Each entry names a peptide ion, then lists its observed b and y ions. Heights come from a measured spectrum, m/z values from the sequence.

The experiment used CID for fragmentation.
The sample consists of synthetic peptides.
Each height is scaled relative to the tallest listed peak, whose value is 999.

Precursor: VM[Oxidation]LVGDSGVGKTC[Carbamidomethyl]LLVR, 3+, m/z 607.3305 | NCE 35
[175.119,1] (y1)
[194.139,1] (y3++)
[247.111,69] (b2)
[274.187,2] (y2)
[330.697,1] (y5++)
[360.195,63] (b3)
[381.221,5] (y6++)
[387.271,4] (y3)
[445.268,4] (y7++)
[459.264,28] (b4)
[473.779,12] (y8++)
[500.355,6] (y4)
[516.285,3] (b5)
[523.313,5] (y9++)
[530.279,2] (b11++)
[551.824,9] (y10++)
[580.803,4] (b12++)
[595.340,112] (y11++)
[631.312,11] (b6)
[652.853,20] (y12++)
[660.386,8] (y5)
[660.818,8] (b13++)
[681.364,335] (y13++)
[717.360,4] (b14++)
[718.344,4] (b7)
[730.898,339] (y14++)
[761.434,21] (y6)
[773.902,3] (b15++)
[775.365,4] (b8)
[787.440,999] (y15++)
[823.436,3] (b16++)
[860.958,59] (y16++)
[874.434,6] (b9)
[889.529,2] (y7)
[931.455,2] (b10)
[946.550,11] (y8)
[1045.619,1] (y9)
[1059.550,2] (b11)
[1102.640,1] (y10)
[1189.672,1] (y11)
[1304.699,1] (y12)
[1361.721,1] (y13)
[1433.713,1] (b14)

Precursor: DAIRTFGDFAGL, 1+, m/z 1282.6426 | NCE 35
[407.229,1] (y4)
[456.257,19] (b4)
[522.256,3] (y5)
[557.304,8] (b5)
[579.277,2] (y6)
[704.373,7] (b6)
[726.346,10] (y7)
[761.394,191] (b7)
[827.393,7] (y8)
[876.421,999] (b8)
[983.495,17] (y9)
[1023.489,28] (b9)
[1094.526,25] (b10)
[1096.579,29] (y10)
[1151.548,81] (b11)
[1167.616,695] (y11)

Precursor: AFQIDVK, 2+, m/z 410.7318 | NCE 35
[147.113,27] (y1)
[219.113,321] (b2)
[246.181,222] (y2)
[301.679,71] (y5++)
[347.171,148] (b3)
[361.208,65] (y3)
[375.213,77] (y6++)
[460.255,32] (b4)
[474.292,296] (y4)
[575.282,203] (b5)
[602.351,999] (y5)
[674.351,51] (b6)
[749.419,13] (y6)

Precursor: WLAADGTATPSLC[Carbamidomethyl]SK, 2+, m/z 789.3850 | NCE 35
[234.145,13] (y2)
[300.171,137] (b2)
[371.208,154] (b3)
[394.175,105] (y3)
[432.218,4] (y8++)
[442.245,62] (b4)
[507.260,43] (y4)
[511.253,31] (y10++)
[557.272,164] (b5)
[568.766,5] (y11++)
[594.292,47] (y5)
[604.285,6] (y12++)
[614.293,37] (b6)
[639.803,58] (y13++)
[691.344,999] (y6)
[696.345,19] (y14++)
[715.341,78] (b7)
[792.392,27] (y7)
[863.429,396] (y8)
[887.426,213] (b9)
[964.477,135] (y9)
[984.479,4] (b10)
[1021.498,504] (y10)
[1071.510,16] (b11)
[1136.525,365] (y11)
[1184.595,45] (b12)
[1207.562,282] (y12)
[1278.599,486] (y13)
[1344.625,30] (b13)
[1391.683,12] (y14)
[1431.657,17] (b14)

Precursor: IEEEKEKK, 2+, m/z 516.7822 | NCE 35
[147.113,95] (y1)
[243.134,146] (b2)
[275.208,573] (y2)
[372.177,141] (b3)
[395.719,522] (y6++)
[404.250,157] (y3)
[501.219,128] (b4)
[532.345,179] (y4)
[629.314,48] (b5)
[758.357,578] (b6)
[790.430,615] (y6)
[886.452,999] (b7)
[919.473,197] (y7)

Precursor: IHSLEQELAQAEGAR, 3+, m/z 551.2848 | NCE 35
[175.119,44] (y1)
[216.614,7] (y4++)
[226.137,9] (b4++)
[246.156,35] (y2)
[251.150,27] (b2)
[252.132,10] (y5++)
[303.178,364] (y3)
[316.162,101] (y6++)
[338.182,9] (b3)
[351.680,120] (y7++)
[354.687,28] (b6++)
[408.222,105] (y8++)
[419.209,133] (b7++)
[432.220,573] (y4)
[451.266,22] (b4)
[475.751,717] (b8++)
[503.257,631] (y5)
[511.269,999] (b9++)
[536.773,76] (y10++)
[575.299,637] (b10++)
[580.309,43] (b5)
[610.817,878] (b11++)
[631.316,726] (y6)
[657.836,8] (y12++)
[675.338,641] (b12++)
[701.352,37] (y13++)
[702.353,486] (y7)
[703.849,174] (b13++)
[708.367,62] (b6)
[739.368,169] (b14++)
[769.882,32] (y14++)
[815.437,59] (y8)
[837.410,226] (b7)
[944.480,22] (y9)
[950.494,104] (b8)
[1021.531,94] (b9)
[1149.590,10] (b10)
[1201.581,1] (y11)

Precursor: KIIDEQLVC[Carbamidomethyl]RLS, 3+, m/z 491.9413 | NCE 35
[178.139,1] (b3++)
[219.134,14] (y2)
[242.186,9] (b2)
[268.136,70] (y4++)
[300.174,6] (b5++)
[317.671,267] (y5++)
[355.270,69] (b3)
[364.203,95] (b6++)
[374.213,133] (y6++)
[375.235,78] (y3)
[420.745,421] (b7++)
[438.242,28] (y7++)
[470.279,499] (b8++)
[470.297,499] (b4)
[502.763,10] (y8++)
[535.266,999] (y4)
[550.294,58] (b9++)
[560.277,35] (y9++)
[599.340,41] (b5)
[616.819,52] (y10++)
[628.345,127] (b10++)
[634.334,486] (y5)
[673.361,18] (y11++)
[684.887,372] (b11++)
[727.398,319] (b6)
[747.418,94] (y6)
[840.483,327] (b7)
[875.477,1] (y7)
[939.551,30] (b8)
[1119.546,1] (y9)
[1232.630,1] (y10)

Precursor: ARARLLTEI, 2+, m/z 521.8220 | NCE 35
[228.146,159] (b2)
[261.145,26] (y2)
[284.688,56] (b5++)
[299.183,9] (b3)
[341.230,75] (b6++)
[362.192,64] (y3)
[391.753,194] (b7++)
[408.253,5] (y7++)
[455.284,99] (b4)
[456.275,999] (b8++)
[475.276,16] (y4)
[486.303,54] (y8++)
[568.368,19] (b5)
[588.360,17] (y5)
[681.452,12] (b6)
[744.461,33] (y6)
[782.500,9] (b7)
[815.499,326] (y7)
[911.542,11] (b8)

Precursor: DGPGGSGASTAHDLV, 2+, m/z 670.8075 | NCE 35
[231.170,17] (y2)
[270.108,11] (b3)
[327.130,44] (b4)
[346.197,8] (y3)
[384.151,48] (b5)
[407.209,13] (y8++)
[471.183,92] (b6)
[479.235,4] (y10++)
[483.256,84] (y4)
[498.212,30] (b12++)
[528.205,32] (b7)
[536.257,33] (y12++)
[554.293,137] (y5)
[555.726,163] (b13++)
[584.783,947] (y13++)
[599.242,101] (b8)
[612.268,999] (b14++)
[613.294,219] (y14++)
[655.341,86] (y6)
[686.274,19] (b9)
[742.373,213] (y7)
[787.322,22] (b10)
[813.410,69] (y8)
[858.359,19] (b11)
[870.432,292] (y9)
[957.464,156] (y10)
[995.418,45] (b12)
[1014.485,151] (y11)
[1071.506,40] (y12)
[1110.445,58] (b13)
[1168.559,6] (y13)
[1223.529,10] (b14)

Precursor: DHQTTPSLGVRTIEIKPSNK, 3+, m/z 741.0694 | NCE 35
[223.124,4] (y4++)
[253.093,244] (b2)
[261.156,17] (y2)
[287.171,6] (y5++)
[292.127,3] (b5++)
[348.188,7] (y3)
[381.152,121] (b3)
[384.170,3] (b7++)
[408.235,2] (y7++)
[445.241,154] (y4)
[469.222,11] (b9++)
[482.199,52] (b4)
[515.301,23] (y9++)
[573.336,58] (y5)
[583.247,72] (b5)
[593.351,25] (y10++)
[596.807,24] (b11++)
[647.331,44] (b12++)
[671.396,54] (y12++)
[680.300,48] (b6)
[686.420,161] (y6)
[727.938,76] (y13++)
[767.332,15] (b7)
[768.394,83] (b14++)
[815.462,44] (y7)
[819.981,542] (y15++)
[824.936,63] (b15++)
[870.504,369] (y16++)
[880.416,59] (b8)
[888.984,111] (b16++)
[921.028,999] (y17++)
[928.546,25] (y8)
[937.437,27] (b9)
[937.510,27] (b17++)
[981.026,37] (b18++)
[985.057,935] (y18++)
[1029.594,20] (y9)
[1036.506,28] (b10)
[1038.048,50] (b19++)
[1053.587,5] (y19++)
[1185.695,6] (y10)
[1192.607,2] (b11)
[1284.763,11] (y11)
[1293.655,1] (b12)
[1341.785,7] (y12)
[1454.869,1] (y13)
[1535.781,1] (b14)
[1541.901,1] (y14)
[1638.954,1] (y15)